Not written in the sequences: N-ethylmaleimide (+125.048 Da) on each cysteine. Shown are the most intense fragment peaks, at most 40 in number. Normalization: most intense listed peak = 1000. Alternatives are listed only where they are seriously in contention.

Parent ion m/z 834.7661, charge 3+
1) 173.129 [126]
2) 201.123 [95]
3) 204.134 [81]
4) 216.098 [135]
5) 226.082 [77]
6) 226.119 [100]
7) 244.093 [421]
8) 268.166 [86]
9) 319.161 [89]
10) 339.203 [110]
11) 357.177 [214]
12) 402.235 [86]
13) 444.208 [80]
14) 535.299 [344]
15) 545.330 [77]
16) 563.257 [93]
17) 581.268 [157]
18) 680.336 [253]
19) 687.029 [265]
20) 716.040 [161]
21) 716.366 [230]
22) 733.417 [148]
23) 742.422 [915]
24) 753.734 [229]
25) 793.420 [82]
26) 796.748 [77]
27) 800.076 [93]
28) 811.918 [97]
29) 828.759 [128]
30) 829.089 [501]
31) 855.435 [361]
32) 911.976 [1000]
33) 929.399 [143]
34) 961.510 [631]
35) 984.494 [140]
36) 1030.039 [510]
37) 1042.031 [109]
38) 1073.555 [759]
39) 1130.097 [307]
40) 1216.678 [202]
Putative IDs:
1. NELSHVISALVSRDW[Dioxidation]LDFVNR	35%
2. something unlisted	65%
Precursor neutral mass: 2501.276 Da
Marked peaks: 173.129 int(LS-CO); 201.123 int(LS); 216.098 a2; 226.082 b2-H2O; 244.093 b2; 357.177 b3; 444.208 b4; 535.299 y4; 563.257 b5-H2O; 581.268 b5; 680.336 b6; 716.040 y18 3+; 753.734 y19 3+; 793.420 b7; 796.748 y20 3+; 811.918 y13 2+; 828.759 p-H2O 3+; 829.089 p-NH3 3+; 855.435 y14 2+; 911.976 y15 2+; 961.510 y16 2+; 984.494 b17 2+; 1030.039 y17 2+; 1073.555 y18 2+; 1130.097 y19 2+

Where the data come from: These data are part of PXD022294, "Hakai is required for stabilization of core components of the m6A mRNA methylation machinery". The origin of the sample is Drosophila melanogaster. Sample details: strain: S2R+; material: cells; genotype: control knockdown (lacZ dsRNA). The sample was digested using trypsin. Mass spectrometer Q Exactive Plus, fragmentation HCD.